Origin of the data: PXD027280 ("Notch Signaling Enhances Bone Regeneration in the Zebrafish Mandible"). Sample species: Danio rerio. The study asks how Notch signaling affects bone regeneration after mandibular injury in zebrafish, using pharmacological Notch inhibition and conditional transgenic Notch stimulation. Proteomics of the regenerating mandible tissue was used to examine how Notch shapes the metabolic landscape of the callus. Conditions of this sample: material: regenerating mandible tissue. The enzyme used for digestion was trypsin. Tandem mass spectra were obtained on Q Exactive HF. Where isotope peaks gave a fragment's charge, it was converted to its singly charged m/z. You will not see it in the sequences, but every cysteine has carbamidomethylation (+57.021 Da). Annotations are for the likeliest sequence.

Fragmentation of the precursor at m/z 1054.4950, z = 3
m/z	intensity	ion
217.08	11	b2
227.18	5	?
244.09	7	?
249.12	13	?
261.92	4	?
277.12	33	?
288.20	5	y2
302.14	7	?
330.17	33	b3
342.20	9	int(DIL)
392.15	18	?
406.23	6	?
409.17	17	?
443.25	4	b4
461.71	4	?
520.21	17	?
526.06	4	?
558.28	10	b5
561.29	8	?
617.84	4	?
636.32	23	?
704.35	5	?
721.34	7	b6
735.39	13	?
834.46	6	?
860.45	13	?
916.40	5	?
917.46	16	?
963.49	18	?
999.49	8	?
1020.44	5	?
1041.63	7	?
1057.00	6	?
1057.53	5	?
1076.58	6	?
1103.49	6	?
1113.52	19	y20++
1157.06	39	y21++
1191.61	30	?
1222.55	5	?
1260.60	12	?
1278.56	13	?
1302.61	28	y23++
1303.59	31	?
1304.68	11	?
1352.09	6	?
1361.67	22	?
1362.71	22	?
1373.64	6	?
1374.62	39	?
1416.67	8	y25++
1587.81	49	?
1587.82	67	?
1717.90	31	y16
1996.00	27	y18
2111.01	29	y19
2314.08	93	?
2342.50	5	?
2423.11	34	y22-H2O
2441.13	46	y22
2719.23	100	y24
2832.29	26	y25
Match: TDILDYQSDDYDSNLCSGRPVSGLTTLR
Match confidence: 90%
Modified residues: only the fixed ones
Chemical formula: C132H209N37O51S
Theoretical neutral mass: 3160.4619 Da
Backbone bonds with an ion: 11 of 27
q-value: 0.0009
Source protein: Proteoglycan 4b isoform X1 (prg4b, A0AC58I2W8)
Neutral mass: 3160.463 Da